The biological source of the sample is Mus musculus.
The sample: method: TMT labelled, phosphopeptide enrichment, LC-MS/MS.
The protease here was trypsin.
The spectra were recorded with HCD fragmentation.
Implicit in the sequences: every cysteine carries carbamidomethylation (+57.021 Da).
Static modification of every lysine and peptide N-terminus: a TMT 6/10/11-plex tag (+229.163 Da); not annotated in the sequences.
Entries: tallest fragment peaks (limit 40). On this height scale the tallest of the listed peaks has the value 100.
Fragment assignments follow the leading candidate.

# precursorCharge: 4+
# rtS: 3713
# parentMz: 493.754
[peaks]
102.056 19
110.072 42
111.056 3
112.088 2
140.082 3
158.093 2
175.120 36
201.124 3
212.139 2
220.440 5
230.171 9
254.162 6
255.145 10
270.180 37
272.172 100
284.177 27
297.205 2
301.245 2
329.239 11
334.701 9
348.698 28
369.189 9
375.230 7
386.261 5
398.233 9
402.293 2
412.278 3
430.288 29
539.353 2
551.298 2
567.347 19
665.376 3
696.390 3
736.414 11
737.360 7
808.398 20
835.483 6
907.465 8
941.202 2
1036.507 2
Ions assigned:
102.056	imm(E)
110.072	imm(H)
112.088	imm(R-NH3)
158.093	y1-NH3
175.120	y1
230.171	cleaved tag
254.162	y2-H2O
255.145	y2-NH3
272.172	y2
284.177	b3(2+)
301.245	a1
329.239	b1
348.698	b4(2+)
369.189	y3-H2O
398.233	b5(2+)
402.293	a2
412.278	b2-H2O
430.288	b2
539.353	a3
567.347	b3
696.390	b4
ID: VTHEVAGELS[+79.9663]PRDPR
Posterior probability: 99%
PTMs: phosphorylation on S10 | Elemental formula: C78[13C]4H136N24[15N]O29P | Cleavages seen: 7 of 14 | Organism: Mus musculus | Measured neutral mass: 1970.987 Da